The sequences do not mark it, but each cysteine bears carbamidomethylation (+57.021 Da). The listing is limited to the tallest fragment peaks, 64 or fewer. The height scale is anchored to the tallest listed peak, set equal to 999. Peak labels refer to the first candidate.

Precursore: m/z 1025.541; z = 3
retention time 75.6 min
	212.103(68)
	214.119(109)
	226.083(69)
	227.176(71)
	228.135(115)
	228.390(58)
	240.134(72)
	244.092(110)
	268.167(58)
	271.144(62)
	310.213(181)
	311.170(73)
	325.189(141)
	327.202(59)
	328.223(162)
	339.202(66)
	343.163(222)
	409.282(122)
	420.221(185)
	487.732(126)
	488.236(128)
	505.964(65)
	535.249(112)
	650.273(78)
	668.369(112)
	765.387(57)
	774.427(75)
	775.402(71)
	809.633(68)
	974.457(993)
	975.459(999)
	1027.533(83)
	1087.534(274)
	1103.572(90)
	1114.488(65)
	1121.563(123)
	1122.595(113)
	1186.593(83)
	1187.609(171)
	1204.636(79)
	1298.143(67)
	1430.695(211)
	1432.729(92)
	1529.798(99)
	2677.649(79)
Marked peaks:
212.103	int PN
214.119	int NV
226.083	int NE-H2O
227.176	b2+
228.135	int LN
244.092	int NE
310.213	b3-H2O+
325.189	int IPN
327.202	int VLN
328.223	b3+
343.163	int VNE
409.282	b4-H2O+
420.221	y4+
487.732	y9++
488.236	y9++ isotope
535.249	y5+
650.273	y6+
974.457	y9+
975.459	y9+ isotope
1087.534	y10+
1103.572	b10-H2O+
1121.563	b10+
1186.593	y11+
1529.798	b14-NH3+
Possible sequences:
- ILTVYSDLDTVLNVVNEVIPNIDDASSR (0.90)
PTMs: none
Molecular formula: C134H220N34O48
Intensity explained: 72%
Measured neutral mass: 3073.601 Da
Order taken from the database: V4-T10, V11-E17, P20-I22, A25-R28

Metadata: Proteins were digested with trypsin. Data acquired on Q Exactive HF.